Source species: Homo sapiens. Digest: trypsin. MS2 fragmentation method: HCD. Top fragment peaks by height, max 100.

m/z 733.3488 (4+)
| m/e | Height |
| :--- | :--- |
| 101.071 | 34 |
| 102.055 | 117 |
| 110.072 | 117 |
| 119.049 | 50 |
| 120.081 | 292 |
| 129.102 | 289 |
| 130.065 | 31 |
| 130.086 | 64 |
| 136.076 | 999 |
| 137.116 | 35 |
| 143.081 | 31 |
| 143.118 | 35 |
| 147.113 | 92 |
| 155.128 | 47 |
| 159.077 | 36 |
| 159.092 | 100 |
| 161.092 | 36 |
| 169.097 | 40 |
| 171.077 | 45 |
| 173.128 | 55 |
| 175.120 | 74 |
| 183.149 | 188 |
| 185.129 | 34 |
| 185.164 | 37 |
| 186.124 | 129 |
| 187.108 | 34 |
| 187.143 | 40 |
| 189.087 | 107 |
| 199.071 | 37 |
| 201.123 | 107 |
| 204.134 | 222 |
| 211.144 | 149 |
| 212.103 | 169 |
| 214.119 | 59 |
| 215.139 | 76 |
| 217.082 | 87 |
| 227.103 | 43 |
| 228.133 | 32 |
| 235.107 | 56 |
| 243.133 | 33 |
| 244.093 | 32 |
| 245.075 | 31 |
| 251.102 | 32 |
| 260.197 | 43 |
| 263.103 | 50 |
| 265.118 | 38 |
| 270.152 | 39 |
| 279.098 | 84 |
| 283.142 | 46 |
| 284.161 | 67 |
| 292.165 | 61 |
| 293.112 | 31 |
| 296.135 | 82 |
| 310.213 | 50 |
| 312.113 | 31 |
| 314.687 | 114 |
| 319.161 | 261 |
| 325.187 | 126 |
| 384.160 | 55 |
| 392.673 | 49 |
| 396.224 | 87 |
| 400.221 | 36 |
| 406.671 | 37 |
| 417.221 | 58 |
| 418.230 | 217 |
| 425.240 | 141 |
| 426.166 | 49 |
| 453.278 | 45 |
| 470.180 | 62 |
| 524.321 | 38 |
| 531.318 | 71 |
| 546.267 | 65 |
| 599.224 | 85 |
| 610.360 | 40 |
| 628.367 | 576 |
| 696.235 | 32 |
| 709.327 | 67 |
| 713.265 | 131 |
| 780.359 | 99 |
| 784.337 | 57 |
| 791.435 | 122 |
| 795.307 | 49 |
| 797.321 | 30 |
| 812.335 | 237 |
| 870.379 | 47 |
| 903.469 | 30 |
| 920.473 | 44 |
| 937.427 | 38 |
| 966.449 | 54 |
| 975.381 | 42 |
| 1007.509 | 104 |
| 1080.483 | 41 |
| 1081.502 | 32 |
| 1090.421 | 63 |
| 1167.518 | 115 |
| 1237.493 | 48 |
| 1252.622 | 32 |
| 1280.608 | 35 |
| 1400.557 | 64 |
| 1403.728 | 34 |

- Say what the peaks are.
  immonium E 102.055 | immonium H 110.072 | immonium F 120.081 | y1-H2O 129.102 | y1-NH3 130.086 | immonium Y 136.076 | y1 147.113 | internal AS 159.077 | internal PI-CO 183.149 | internal LA 185.129 | y2-H2O 186.124 | y2-NH3 187.108 | internal SE-CO 189.087 | internal SE-H2O 199.071 | y2 204.134 | internal PI 211.144 | internal PN 212.103 | internal NV 214.119 | internal SE 217.082 | internal NL 228.133 | internal DF-CO 235.107 | internal EN 244.093 | internal YD-CO 251.102 | internal DF 263.103 | internal EY-CO 265.118 | internal YD 279.098 | internal YK 292.165 | internal EY 293.112 | internal PIV 310.213 | y6++ 314.687 | y3 319.161 | internal PNL 325.187 | internal PNLA 396.224 | y4-H2O 400.221 | b7++ 406.671 | y4 418.230 | internal PIVD 425.240 | internal YDF 426.166 | internal KPNL 453.278 | b4 470.180 | y5 531.318 | b5 599.224 | y6-H2O 610.360 | y6 628.367 | b6-NH3 696.235 | b6 713.265 | a7 784.337 | y7 791.435 | b7-NH3 795.307 | b7 812.335 | b14++ 870.379 | y8 920.473 | y9 1007.509 | b9 1090.421 | b10 1237.493 | b11 1400.557

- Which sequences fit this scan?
  (+43.01)-GTHMENVYDFYKPNLASEYPIVDGK
Match confidence: confident

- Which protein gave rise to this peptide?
  Hydroxymethylglutaryl-CoA synthase, mitochondrial (HMGCS2, P54868), residues 232 to 256.